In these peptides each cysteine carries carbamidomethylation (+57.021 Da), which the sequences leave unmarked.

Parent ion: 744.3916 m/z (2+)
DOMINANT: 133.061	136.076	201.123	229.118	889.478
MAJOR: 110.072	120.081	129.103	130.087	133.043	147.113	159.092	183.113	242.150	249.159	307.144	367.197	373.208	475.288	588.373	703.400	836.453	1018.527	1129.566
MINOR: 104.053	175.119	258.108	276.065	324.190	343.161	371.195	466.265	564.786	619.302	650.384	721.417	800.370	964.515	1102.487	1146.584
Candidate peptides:
1) EVIQEWN[Deamidated]LTNIK [very strong, 99%]
Modifications: deamidation on N7
Elemental formula: C67H106N16O22
Calculated monoisotopic mass: 1486.7668 Da
Error: +1.3 ppm
Matched intensity: 51%
Cleavages seen: 8 of 11
Protein match: Talin-1 (TLN1, Q9Y490)
Position in protein: 346-357
Neutral mass: 1486.769 Da
Stretches of unproven order: E1-V2, T9-I11
Identified fragments:
y1-H2O: 129.10
y1-NH3: 130.09
y1: 147.11
immonium W: 159.09
a2: 201.12
b2: 229.12
int. IQ: 242.15
int. QE: 258.11
b3-H2O: 324.19
int. IQE: 371.20
y4: 475.29
y9-H2O²⁺: 564.79
y5: 588.37
y6: 703.40
y7: 889.48
y8: 1018.53
y9: 1146.58

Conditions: Sample from Homo sapiens. The sample: material: peripheral blood mononuclear cell nuclear extract; treatment: none (nuclear proteome); extract: nuclear extract, FASP digest; method: label-free, SAX fractionation; fraction: SAX pH 3. Protease for the digest: trypsin. How were the ions fragmented? By HCD.